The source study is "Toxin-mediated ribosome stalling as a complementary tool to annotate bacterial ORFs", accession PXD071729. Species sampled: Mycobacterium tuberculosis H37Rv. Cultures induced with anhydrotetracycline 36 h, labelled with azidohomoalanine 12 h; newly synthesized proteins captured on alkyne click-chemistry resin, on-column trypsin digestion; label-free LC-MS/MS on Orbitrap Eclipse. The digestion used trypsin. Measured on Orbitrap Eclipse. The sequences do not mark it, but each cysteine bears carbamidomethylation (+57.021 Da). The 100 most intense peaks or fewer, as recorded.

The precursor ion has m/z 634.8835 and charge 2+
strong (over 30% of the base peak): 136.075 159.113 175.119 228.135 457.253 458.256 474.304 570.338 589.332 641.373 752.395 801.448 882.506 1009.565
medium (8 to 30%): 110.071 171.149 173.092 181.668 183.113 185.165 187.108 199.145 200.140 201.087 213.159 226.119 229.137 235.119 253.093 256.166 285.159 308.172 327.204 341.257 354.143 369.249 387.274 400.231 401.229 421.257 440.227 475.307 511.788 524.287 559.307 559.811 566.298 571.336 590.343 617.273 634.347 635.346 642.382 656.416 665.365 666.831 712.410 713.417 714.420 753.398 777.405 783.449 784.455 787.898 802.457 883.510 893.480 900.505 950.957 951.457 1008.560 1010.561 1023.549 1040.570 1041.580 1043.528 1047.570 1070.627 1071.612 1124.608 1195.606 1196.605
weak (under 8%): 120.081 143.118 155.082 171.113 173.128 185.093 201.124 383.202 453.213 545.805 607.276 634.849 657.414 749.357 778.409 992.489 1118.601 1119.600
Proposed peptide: VVGIVPNSTALAK - fairly high
PTMs: none; Elemental formula: C57H101N15O17; Calculated mass: 1267.7500 Da; Bonds covered: 5 of 12; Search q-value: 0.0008; Organism: Mycobacterium tuberculosis; Observed mass: 1267.752 Da; Order not fixed by the main ion series: P6-N7, S8-K13
Fragment ions: 171.149 -> a2, 199.145 -> b2, 200.140 -> y2-H2O, 201.124 -> y2-NH3, 256.166 -> b3, 341.257 -> a4, 369.249 -> b4, 401.229 -> y8(2+), 590.343 -> y6, 783.449 -> y8-H2O, 801.448 -> y8, 802.457 -> y8+i, 882.506 -> y9-H2O, 883.510 -> y9-H2O+i, 900.505 -> y9, 1070.627 -> y11
Probably mixed in: SVAETM[Oxidation]GNYHPHGDASIYDSLVR (4+, m/z 634.55): 175.119 -> y1, 187.108 -> b2, 387.274 -> y3, 474.304 -> y4, 589.332 -> y5, 752.395 -> y6, 1023.549 -> y9